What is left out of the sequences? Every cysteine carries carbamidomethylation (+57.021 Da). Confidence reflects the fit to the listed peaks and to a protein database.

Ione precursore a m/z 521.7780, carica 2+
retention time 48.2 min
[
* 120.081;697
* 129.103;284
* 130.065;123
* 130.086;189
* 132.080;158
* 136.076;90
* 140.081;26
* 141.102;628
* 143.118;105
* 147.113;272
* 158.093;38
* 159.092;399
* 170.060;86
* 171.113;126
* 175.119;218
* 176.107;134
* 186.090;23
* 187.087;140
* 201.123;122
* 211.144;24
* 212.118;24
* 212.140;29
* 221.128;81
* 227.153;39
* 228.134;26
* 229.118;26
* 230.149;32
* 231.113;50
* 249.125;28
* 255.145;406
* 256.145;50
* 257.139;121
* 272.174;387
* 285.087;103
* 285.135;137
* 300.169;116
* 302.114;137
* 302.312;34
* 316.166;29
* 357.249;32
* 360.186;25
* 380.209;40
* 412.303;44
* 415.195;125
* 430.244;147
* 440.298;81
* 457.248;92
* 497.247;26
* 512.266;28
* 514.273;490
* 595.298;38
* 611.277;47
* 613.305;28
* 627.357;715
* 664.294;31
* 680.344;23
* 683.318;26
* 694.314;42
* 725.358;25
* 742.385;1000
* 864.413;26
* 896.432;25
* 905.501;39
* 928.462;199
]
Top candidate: LWDIGGQPR selected as M+1
ID confidence: probable, 90%
Could also be: HFLNTPWK (outside chance, 5%)
Molecular formula: C47H72N14O13
Calculated monoisotopic mass: 1040.5403 Da
Bond coverage: 7 of 8
Annotated peaks for the first candidate:
143.118 int IG-CO
158.093 y(1)-NH3
159.092 imm(W)
171.113 int IG
175.119 y(1)
201.123 int DI-CO
228.134 int IGG
229.118 int DI
249.125 y(5)-NH3++
255.145 y(2)-NH3
272.174 y(2)
300.169 b(2)
302.114 int WD
415.195 b(3)
457.248 y(4)
497.247 y(5)-NH3
512.266 precursor-H2O++
514.273 y(5)
627.357 y(6)
725.358 y(7)-NH3
742.385 y(7)
928.462 y(8)

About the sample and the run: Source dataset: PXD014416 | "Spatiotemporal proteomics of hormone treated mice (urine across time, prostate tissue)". The sample under study is from Mus musculus. Conditions of this sample: material: prostate; treatment: untreated; time: 8 weeks. Protease for the digest: trypsin. Spectra from Q Exactive, fragmentation method HCD.